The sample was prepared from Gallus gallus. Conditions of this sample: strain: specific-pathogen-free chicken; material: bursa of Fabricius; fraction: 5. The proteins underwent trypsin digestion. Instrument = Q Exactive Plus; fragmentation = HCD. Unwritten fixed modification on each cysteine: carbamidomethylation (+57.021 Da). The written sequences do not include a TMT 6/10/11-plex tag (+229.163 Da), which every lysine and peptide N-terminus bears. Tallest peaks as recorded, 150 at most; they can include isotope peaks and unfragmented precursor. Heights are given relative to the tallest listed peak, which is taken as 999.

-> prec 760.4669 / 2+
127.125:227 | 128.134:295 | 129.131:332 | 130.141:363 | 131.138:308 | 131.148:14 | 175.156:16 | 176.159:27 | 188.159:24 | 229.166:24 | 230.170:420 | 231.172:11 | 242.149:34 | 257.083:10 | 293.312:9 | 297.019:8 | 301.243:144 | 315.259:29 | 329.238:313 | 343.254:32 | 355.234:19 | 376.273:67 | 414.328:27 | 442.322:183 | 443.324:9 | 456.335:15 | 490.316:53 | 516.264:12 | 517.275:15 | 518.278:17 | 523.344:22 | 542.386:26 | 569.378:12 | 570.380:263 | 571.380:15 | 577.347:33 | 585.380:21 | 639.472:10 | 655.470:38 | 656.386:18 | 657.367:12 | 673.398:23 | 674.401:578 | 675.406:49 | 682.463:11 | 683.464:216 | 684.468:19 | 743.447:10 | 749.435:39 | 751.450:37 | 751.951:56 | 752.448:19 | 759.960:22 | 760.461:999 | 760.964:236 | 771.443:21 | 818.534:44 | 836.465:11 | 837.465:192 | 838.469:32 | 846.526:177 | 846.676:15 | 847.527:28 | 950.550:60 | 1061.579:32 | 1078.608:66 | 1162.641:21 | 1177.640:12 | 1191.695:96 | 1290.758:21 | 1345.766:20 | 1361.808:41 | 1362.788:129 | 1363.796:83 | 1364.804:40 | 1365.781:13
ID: VIQLYPSNK (firm)
Mods: only the fixed ones | Chemical formula: C65[13C]8H120N14[15N]2O18 | Monoisotopic mass: 1518.9176 Da | Error: +1.1 ppm | Explained intensity: 87% | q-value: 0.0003 | Measured neutral mass: 1518.919 Da | Residues the ladder does not order: none
Annotation:
- reporter ion, 127.125
- reporter ion, 128.134
- reporter ion, 129.131
- reporter ion, 130.141
- reporter ion, 131.138
- reporter ion, 131.148
- whole tag, 230.170
- whole tag isotope, 231.172
- int(IQ), 242.149
- a1, 301.243
- b1, 329.238
- int(IQL), 355.234
- y1, 376.273
- a2, 414.328
- b2, 442.322
- b2 isotope, 443.324
- y2, 490.316
- a3, 542.386
- b3, 570.380
- b3 isotope, 571.380
- y3, 577.347
- a4, 655.470
- y4-H2O, 656.386
- y4, 674.401
- y4 isotope, 675.406
- b4, 683.464
- b4 isotope, 684.468
- precursor-NH3 2+, 751.951
- precursor-NH3 2+ isotope, 752.448
- precursor 2+, 760.461
- precursor 2+ isotope, 760.964
- a5, 818.534
- y5, 837.465
- y5 isotope, 838.469
- b5, 846.526
- b5 isotope, 847.527
- y6, 950.550
- y7-NH3, 1061.579
- y7, 1078.608
- y8, 1191.695